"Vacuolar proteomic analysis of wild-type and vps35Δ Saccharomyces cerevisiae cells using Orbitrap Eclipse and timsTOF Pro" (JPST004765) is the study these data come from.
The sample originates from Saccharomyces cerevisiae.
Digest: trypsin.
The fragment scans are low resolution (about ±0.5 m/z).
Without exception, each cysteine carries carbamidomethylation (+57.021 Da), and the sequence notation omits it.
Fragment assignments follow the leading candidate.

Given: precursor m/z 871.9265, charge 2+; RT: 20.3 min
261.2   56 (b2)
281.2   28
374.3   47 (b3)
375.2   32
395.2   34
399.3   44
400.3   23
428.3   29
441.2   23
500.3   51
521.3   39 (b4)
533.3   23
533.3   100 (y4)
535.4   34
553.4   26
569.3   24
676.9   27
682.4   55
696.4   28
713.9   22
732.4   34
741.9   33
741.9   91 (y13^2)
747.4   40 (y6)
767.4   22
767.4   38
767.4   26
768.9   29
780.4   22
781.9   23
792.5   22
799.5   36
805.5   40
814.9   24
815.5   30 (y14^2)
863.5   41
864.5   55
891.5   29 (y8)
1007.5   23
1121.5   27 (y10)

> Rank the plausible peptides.
IFLFTDDSGTIKQEE, firm

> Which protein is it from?
DNA damage-binding protein CMR1 (CMR1, Q12510), residues 508 to 522.

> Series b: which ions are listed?
b2, b3 and b4.